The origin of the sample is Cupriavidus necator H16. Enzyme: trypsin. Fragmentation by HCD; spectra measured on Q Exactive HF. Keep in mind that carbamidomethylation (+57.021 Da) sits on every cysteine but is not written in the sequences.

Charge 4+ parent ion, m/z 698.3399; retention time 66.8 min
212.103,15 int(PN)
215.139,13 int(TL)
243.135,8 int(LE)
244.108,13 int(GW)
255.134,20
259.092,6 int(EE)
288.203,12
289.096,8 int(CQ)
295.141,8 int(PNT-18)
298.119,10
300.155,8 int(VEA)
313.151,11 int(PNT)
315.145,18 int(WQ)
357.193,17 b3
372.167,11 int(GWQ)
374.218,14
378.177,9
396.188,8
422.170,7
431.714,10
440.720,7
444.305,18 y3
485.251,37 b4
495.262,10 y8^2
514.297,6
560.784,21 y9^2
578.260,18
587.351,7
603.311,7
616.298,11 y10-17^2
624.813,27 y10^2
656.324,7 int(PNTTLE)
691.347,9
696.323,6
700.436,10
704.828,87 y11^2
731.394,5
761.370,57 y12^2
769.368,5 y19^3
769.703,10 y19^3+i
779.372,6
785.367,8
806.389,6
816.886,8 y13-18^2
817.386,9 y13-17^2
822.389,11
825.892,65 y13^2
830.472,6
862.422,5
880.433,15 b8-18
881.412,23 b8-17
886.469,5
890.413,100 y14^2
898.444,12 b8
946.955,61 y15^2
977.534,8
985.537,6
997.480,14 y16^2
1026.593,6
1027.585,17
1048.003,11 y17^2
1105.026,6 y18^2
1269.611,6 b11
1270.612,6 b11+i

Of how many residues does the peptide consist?
Peptide length = 23 residues.

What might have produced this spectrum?
LGWQPNTTLEELCQMMVEADLRR
Assignment confidence: very high
Could also be: none in contention

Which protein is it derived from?
GDP-mannose 4,6-dehydratase (gmd, Q0K7P5), residues 317 to 339.

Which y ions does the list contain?
y3, y8, y9, y10, y11, y12, y13, y14, y15, y16, y17, y18 and y19.

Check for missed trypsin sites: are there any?
Uncut after R22; total 1.